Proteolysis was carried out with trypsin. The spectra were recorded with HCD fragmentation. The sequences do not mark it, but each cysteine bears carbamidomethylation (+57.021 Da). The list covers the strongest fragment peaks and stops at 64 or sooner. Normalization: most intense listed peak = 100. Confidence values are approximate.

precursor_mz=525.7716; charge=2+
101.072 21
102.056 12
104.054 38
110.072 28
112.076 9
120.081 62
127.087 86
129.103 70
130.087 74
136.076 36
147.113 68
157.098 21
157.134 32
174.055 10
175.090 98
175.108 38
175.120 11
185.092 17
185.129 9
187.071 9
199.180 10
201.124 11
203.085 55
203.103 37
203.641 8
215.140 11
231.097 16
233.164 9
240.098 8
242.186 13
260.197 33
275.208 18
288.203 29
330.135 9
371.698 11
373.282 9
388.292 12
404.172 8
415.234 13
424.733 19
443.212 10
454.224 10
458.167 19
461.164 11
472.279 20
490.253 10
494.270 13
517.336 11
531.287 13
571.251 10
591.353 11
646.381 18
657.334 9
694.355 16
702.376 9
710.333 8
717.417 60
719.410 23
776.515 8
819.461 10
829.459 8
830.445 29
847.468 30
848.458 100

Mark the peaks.
- 147.11: y1 +K
- 275.21: y2 +K
- 388.29: y3 +L
- 517.34: y4 +E
- 646.38: y5 +E
- 717.42: y6 +A
- 848.46: y7 +M
- 424.73: y7^2+
- 490.25: y8^2+ +M
- 203.09: b2 +AM
- 129.10: y1-H2O
- 130.09: y1-NH3
- 830.45: y7-H2O
- 175.09: a2
- 443.21: internal AEEL
- 102.06: Imm-E
- 104.05: Imm-M

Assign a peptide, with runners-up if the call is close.
AMMAEELKK (confidence 99%)